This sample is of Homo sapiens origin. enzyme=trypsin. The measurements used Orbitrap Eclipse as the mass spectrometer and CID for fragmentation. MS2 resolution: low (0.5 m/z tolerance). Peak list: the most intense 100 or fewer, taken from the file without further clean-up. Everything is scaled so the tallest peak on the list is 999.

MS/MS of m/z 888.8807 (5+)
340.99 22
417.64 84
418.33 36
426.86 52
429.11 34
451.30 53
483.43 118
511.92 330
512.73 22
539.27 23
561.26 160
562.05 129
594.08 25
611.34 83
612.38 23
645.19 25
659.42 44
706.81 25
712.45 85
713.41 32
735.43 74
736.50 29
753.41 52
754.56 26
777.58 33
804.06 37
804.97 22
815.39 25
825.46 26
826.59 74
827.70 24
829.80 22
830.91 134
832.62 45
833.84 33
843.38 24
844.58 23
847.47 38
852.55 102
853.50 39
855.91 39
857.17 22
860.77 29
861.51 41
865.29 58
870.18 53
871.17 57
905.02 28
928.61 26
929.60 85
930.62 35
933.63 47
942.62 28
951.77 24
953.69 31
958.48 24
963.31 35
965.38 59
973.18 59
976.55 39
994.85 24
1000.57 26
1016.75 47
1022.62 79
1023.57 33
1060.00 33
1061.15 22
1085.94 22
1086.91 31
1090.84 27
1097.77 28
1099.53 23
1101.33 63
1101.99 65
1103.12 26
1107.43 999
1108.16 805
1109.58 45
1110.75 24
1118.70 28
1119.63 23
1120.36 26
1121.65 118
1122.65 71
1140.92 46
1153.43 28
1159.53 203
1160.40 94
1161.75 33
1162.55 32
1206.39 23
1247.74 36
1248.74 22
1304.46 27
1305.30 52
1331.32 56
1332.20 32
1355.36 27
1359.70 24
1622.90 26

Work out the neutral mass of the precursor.
That works out to 4439.367 Da: (m/z − 1.00728) × 5.

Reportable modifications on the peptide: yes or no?
Yes - a TMTpro tag on the N-terminus, a TMTpro tag on K11, oxidation on M22, oxidation on M27, carbamidomethylation on C31 and a TMTpro tag on K32.

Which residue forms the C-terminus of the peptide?
The residue is lysine (K).

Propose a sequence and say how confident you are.
(tmtpro)-AYLTVLGVPEK(tmtpro)PQISGFSSPVM(ox)EGDLM(ox)QLTC(cam)K(tmtpro) - 99%

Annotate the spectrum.
451.30 [y1], 611.34 [y2], 712.45 [y3], 825.46 [y4], 929.60 [y13^2+], 1118.70 [y17^2+], 1107.43 [y24^3+], 1159.53 [y26^3+], 539.27 [b2], 753.41 [b4], 852.55 [b5], 483.43 [b6^2+], 1022.62 [b7], 511.92 [b7^2+], 1121.65 [b8], 561.26 [b8^2+], 735.43 [b4-H2O], 612.38 [y2 13C], 713.41 [y3 13C], 736.50 [b4-H2O 13C], 754.56 [b4 13C], 853.50 [b5 13C], 1023.57 [b7 13C]